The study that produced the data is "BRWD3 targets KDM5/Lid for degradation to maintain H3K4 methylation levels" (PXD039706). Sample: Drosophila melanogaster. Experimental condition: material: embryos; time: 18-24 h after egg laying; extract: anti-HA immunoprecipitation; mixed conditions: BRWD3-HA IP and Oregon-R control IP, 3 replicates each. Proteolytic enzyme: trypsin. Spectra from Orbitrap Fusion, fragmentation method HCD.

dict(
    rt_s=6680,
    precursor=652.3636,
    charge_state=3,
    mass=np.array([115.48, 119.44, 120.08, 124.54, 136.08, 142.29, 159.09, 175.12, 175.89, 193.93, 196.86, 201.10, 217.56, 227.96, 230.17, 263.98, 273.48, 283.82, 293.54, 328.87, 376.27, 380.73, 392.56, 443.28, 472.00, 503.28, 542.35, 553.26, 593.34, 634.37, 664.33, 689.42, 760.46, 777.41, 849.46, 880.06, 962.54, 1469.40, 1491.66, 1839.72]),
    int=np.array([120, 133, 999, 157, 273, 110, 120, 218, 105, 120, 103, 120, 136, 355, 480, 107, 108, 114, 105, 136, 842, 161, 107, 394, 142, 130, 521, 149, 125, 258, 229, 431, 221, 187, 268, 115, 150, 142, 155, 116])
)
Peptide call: (tmt)-AAAVFALGTFISSVTDR 90%
Chemical formula: C86[13C]4H144N21[15N]O26; Calculated mass: 1954.0727 Da; Precursor error: -1.9 ppm; Share of listed intensity explained: 41%; Bonds covered: 7 of 16; Observed mass: 1954.069 Da; Stretches of unproven order: A1-A3, L7-F10, S12-D16
Identified fragments:
  120.08 imm F
  542.35 b4+
  230.17 intact tag
  689.42 b5+
  443.28 b3+
  664.33 y6+
  760.46 b6+
  175.12 y1+
  777.41 y7+